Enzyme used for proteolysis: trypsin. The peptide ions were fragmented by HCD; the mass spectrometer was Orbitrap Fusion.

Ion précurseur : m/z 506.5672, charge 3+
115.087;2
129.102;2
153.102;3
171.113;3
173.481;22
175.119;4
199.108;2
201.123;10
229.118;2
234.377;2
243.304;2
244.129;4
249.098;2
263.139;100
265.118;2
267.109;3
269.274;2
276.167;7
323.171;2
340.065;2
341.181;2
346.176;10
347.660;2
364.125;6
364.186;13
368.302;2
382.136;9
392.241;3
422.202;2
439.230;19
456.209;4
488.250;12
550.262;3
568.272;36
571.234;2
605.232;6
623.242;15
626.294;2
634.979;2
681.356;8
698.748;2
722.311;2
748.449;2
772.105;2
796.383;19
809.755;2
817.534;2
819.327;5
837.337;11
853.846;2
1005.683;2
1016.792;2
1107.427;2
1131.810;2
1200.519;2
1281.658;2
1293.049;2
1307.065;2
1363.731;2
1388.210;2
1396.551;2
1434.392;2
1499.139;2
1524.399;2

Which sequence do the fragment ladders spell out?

The precursor, m/z 506.5672 with charge state 3+, has neutral mass 1516.680 Da.

y fragments, read from the C-terminus, starting with one water and one proton (19.018):
y1 175.119: +156.101 = R
y2 276.167: +101.048 = T
y3 439.230: +163.063 = Y
y4 568.272: +129.042 = E
y5 681.356: +113.084 = L/I
y6 796.383: +115.027 = D
Gap from the last y ion to MH+: 721.30 = an unresolved gap

b ladder from the N-terminus, baseline proton = 1.007:
b2 267.109: +266.102 = a gap, perhaps E + H
b3 382.136: +115.027 = D
b? 623.242: +241.106 = an unresolved gap
b? 722.311: +99.069 = V
b? 837.337: +115.026 = D

Partial sequence: [266.102 Da]D[241.106 Da]VDLEYTR. Mass does not tell L from I, so L stands for either.

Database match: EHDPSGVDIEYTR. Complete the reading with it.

- EH: calculated 266.102, observed 266.102
- PSG: calculated 241.106, observed 241.106
The whole peptide comes to 1516.679 Da, against 1516.680 measured.

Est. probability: 99%
Matched peaks:
175.119 → y1
276.167 → y2
439.230 → y3
568.272 → y4
681.356 → y5
341.181 → y5²⁺
796.383 → y6
626.294 → y11²⁺
267.109 → b2
382.136 → b3
623.242 → b6
722.311 → b7
837.337 → b8
422.202 → y3-NH3
550.262 → y4-H2O
249.098 → b2-H2O
364.125 → b3-H2O
605.232 → b6-H2O
819.327 → b8-H2O
244.129 → int. SGV
456.209 → int. PSGVD